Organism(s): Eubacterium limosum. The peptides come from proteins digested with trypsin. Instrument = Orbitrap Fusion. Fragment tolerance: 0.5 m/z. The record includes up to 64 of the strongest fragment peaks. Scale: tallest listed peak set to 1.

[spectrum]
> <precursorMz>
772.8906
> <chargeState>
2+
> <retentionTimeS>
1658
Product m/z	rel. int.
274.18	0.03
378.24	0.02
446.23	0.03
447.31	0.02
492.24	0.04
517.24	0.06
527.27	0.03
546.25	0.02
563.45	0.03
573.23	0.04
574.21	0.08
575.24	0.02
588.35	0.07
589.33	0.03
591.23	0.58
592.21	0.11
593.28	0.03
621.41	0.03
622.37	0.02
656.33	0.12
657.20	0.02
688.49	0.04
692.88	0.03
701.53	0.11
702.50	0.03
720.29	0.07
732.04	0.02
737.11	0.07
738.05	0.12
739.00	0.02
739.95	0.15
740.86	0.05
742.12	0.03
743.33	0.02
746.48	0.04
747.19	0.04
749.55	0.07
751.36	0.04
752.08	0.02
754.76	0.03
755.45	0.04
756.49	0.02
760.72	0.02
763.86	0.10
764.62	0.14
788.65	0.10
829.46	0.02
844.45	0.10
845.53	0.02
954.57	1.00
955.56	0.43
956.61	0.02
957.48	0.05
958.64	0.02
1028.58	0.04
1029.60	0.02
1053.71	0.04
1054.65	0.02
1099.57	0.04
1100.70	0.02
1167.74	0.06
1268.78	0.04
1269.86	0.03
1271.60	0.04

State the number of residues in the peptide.
15 residues long.

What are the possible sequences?
M[Oxidation]ETNVPGVLAAGDVR
Conf.: very strong

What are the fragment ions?
mz,ion
274.18,y2+
378.24,b3+
446.23,y4+
492.24,b4+
517.24,y5+
563.45,a5+
573.23,b5-H2O+
574.21,b5-NH3+
575.24,b5-NH3+ isotope
588.35,y6+
589.33,y6+ isotope
591.23,b5+
592.21,b5+ isotope
688.49,b6+
701.53,y7+
702.50,y7+ isotope
763.86,p-H2O++
844.45,b8+
845.53,b8+ isotope
954.57,y10+
955.56,y10+ isotope
957.48,b9+
958.64,b9+ isotope
1028.58,b10+
1029.60,b10+ isotope
1053.71,y11+
1054.65,y11+ isotope
1099.57,b11+
1100.70,b11+ isotope
1167.74,y12+
1268.78,y13+
1269.86,y13+ isotope
1271.60,b13+

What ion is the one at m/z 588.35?
It is y6+ at m/z 588.35: the last 6 residues (AAGDVR), charge 1+.